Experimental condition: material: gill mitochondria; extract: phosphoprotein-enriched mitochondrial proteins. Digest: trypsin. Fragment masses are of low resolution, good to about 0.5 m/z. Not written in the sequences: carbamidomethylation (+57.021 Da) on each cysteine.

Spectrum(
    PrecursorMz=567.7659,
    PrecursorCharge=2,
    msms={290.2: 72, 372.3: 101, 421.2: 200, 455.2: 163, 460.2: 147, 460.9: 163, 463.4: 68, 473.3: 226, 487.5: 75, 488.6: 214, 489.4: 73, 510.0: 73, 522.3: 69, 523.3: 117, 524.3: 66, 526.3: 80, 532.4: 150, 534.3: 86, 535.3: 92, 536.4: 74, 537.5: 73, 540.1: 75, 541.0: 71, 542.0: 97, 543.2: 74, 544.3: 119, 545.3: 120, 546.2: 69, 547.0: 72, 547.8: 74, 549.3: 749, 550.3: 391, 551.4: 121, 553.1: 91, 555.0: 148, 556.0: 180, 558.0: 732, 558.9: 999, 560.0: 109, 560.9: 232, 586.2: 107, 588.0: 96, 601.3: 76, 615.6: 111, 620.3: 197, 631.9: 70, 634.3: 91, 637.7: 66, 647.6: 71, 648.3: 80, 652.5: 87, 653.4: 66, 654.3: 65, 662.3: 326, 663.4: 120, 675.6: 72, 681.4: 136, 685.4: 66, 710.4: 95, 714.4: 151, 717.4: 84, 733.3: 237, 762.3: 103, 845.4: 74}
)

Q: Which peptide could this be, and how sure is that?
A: ASDQALQMDR
How sure: confident, 99%

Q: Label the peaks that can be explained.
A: 558.9 is precursor-H2O++ | 549.3 is y4 | 662.3 is y5 | 733.3 is y6 | 473.3 is b5 | 421.2 is y3 | 455.2 is b5-H2O | 714.4 is b7 | 532.4 is y9++ | 663.4 is y5 13C | 586.2 is b6 | 845.4 is b8 | 290.2 is y2

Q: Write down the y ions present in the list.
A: y2, y3, y4, y5, y6 and y9.